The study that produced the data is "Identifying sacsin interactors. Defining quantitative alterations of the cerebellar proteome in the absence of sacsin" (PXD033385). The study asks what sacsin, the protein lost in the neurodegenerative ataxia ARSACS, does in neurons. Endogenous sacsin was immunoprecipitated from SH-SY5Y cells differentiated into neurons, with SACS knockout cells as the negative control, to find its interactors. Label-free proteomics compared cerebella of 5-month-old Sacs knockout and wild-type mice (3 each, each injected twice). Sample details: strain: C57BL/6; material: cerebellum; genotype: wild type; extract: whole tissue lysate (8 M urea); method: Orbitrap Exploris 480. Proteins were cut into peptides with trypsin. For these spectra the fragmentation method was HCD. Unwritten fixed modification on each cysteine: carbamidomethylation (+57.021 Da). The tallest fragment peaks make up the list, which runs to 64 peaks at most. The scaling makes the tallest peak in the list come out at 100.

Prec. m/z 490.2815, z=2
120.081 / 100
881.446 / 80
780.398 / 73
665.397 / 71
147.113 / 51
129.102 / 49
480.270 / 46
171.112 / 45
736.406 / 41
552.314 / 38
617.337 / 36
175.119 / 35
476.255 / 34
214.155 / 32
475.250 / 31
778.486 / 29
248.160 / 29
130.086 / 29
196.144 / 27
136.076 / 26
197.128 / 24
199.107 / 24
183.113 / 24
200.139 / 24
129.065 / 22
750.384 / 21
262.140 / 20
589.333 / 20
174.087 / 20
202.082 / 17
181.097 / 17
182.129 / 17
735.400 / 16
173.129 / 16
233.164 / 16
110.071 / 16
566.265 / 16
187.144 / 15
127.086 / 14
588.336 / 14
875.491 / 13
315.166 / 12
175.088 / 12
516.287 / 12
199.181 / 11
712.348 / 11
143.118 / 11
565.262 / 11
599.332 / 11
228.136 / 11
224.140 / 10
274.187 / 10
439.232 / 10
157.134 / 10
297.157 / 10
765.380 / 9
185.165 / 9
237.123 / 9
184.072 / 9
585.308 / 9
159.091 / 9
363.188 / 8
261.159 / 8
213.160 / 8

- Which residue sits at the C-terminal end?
  Arginine, symbol R.

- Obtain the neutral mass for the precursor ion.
  In daltons, 978.548, from (m/z − 1.00728) × 2.

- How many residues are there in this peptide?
  Residue count: 8.

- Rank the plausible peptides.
  NSIILTYR
Confidence in the match: almost certain

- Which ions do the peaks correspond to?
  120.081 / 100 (none)
881.446 / 80 (none)
780.398 / 73 (none)
665.397 / 71 (y5)
147.113 / 51 (none)
129.102 / 49 (none)
480.270 / 46 (none)
171.112 / 45 (none)
736.406 / 41 (none)
552.314 / 38 (y4)
617.337 / 36 (none)
175.119 / 35 (y1)
476.255 / 34 (none)
214.155 / 32 (none)
475.250 / 31 (none)
778.486 / 29 (y6)
248.160 / 29 (none)
130.086 / 29 (none)
196.144 / 27 (none)
136.076 / 26 (immonium Y)
197.128 / 24 (none)
199.107 / 24 (none)
183.113 / 24 (none)
200.139 / 24 (none)
129.065 / 22 (none)
750.384 / 21 (none)
262.140 / 20 (none)
589.333 / 20 (none)
174.087 / 20 (a2)
202.082 / 17 (b2)
181.097 / 17 (none)
182.129 / 17 (none)
735.400 / 16 (none)
173.129 / 16 (none)
233.164 / 16 (none)
110.071 / 16 (none)
566.265 / 16 (none)
187.144 / 15 (none)
127.086 / 14 (none)
588.336 / 14 (none)
875.491 / 13 (none)
315.166 / 12 (b3)
175.088 / 12 (none)
516.287 / 12 (none)
199.181 / 11 (none)
712.348 / 11 (none)
143.118 / 11 (none)
565.262 / 11 (none)
599.332 / 11 (none)
228.136 / 11 (none)
224.140 / 10 (none)
274.187 / 10 (none)
439.232 / 10 (y3)
157.134 / 10 (none)
297.157 / 10 (b3-H2O)
765.380 / 9 (none)
185.165 / 9 (none)
237.123 / 9 (none)
184.072 / 9 (b2-H2O)
585.308 / 9 (none)
159.091 / 9 (none)
363.188 / 8 (none)
261.159 / 8 (none)
213.160 / 8 (none)